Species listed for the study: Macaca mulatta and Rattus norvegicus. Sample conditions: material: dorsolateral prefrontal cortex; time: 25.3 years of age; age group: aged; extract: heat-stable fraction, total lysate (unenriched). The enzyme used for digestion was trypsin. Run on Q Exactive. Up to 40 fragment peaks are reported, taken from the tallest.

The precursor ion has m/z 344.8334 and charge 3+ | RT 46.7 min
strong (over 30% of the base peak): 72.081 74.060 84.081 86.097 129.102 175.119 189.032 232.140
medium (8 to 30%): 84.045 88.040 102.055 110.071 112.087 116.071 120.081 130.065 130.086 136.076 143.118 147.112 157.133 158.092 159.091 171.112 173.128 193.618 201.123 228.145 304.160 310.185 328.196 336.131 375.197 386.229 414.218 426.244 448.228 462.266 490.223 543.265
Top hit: RAWEDAER (99%)
PTMs: none | Calculated mass: 1031.4785 Da | Intensity explained: 31% | Observed mass: 1031.478 Da
Labelled peaks:
175.119	y1
84.045	imm E-H2O
375.197	y3
490.223	y4
102.055	imm E
228.145	b2
159.091	imm W
88.040	imm D
112.087	imm R-NH3
304.160	y2
386.229	a3
158.092	y1-NH3
543.265	b4